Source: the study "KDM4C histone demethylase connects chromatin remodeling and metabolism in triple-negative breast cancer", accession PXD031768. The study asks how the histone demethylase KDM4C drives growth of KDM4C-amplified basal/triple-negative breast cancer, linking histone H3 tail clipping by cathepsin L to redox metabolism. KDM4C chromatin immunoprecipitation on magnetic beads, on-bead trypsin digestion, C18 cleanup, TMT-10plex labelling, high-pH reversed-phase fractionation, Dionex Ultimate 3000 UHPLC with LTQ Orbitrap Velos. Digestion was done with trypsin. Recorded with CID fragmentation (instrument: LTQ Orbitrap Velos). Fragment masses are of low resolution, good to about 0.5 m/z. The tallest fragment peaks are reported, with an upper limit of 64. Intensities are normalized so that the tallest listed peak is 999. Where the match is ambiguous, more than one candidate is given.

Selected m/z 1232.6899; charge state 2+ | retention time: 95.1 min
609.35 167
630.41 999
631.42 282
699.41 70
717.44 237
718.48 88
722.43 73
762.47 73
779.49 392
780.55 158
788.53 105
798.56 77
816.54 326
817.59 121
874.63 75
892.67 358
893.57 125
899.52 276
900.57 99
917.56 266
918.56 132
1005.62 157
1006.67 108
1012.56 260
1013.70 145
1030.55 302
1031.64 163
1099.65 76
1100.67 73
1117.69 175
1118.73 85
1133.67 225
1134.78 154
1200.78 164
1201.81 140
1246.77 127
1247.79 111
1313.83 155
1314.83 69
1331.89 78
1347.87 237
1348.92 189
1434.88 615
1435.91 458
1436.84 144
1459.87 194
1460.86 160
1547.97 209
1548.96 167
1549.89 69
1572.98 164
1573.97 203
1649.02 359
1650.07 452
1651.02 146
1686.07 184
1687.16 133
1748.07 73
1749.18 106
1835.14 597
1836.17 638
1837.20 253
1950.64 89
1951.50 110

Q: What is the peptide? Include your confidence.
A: (tmt)-VWDSVTLSTLQIIGLGTFER
P(correct): 99%
Not ruled out: -

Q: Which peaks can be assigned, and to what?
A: y5 = 609.35, b3 = 630.41, b3 13C = 631.42, b4-H2O = 699.41, b4 = 717.44, b4 13C = 718.48, y6 = 722.43, y7-NH3 = 762.47, y7 = 779.49, y7 13C = 780.55, a5 = 788.53, b5-H2O = 798.56, b5 = 816.54, b5 13C = 817.59, y8 = 892.67, y8 13C = 893.57, b6-H2O = 899.52, b6-H2O 13C = 900.57, b6 = 917.56, b6 13C = 918.56, y9 = 1005.62, y9 13C = 1006.67, b7-H2O = 1012.56, b7-H2O 13C = 1013.70, b7 = 1030.55, b7 13C = 1031.64, b8-H2O = 1099.65, b8 = 1117.69, b8 13C = 1118.73, y10 = 1133.67, y10 13C = 1134.78, b9-H2O = 1200.78, b9-H2O 13C = 1201.81, y11 = 1246.77, y11 13C = 1247.79, b10-H2O = 1313.83, b10 = 1331.89, y12 = 1347.87, y12 13C = 1348.92, y13 = 1434.88, y13 13C = 1435.91, b11 = 1459.87, b11 13C = 1460.86, y14 = 1547.97, y14 13C = 1548.96, b12 = 1572.98, y15 = 1649.02, y15 13C = 1650.07, b13 = 1686.07, b13 13C = 1687.16, y16 = 1748.07, y17 = 1835.14, y17 13C = 1836.17

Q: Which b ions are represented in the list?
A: b3, b4, b5, b6, b7, b8, b10, b11, b12 and b13.